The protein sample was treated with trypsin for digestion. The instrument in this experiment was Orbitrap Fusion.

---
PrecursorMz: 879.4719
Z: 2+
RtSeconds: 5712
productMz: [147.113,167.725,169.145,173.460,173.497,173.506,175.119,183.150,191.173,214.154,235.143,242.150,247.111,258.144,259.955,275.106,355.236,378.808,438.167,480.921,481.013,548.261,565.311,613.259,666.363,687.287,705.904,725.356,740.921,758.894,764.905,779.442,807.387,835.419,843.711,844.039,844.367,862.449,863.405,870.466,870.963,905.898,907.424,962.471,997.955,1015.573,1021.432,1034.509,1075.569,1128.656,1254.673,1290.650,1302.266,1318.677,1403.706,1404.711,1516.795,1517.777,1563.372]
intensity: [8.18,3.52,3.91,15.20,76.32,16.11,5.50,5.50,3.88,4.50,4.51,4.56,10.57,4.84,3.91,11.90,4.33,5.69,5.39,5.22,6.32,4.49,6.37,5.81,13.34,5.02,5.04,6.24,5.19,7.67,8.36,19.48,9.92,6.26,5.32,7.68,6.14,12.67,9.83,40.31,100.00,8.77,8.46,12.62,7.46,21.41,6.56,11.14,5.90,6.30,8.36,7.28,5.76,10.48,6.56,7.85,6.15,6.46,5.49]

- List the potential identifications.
  QLLNC(+58.01)LHVITLYNR, probability 99%

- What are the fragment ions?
  175.119,y1
214.154,a2
242.150,b2
247.111,internal C(+58.01)L-CO
275.106,internal C(+58.01)L
355.236,b3
565.311,y4
613.259,b5-NH3
666.363,y5
725.356,b6-H2O
758.894,y12²⁺
779.442,y6
863.405,b7-NH3
870.466,precursor-H2O²⁺
870.963,precursor-NH3²⁺
962.471,b8-NH3
1015.573,y8
1075.569,b9-NH3
1128.656,y9
1403.706,y11
1404.711,y11 isotope
1516.795,y12

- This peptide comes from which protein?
  Glycogen phosphorylase, muscle form (PYGM, P00489, Oryctolagus cuniculus), residues 577 to 590 (other genes whose proteins hold it: 11).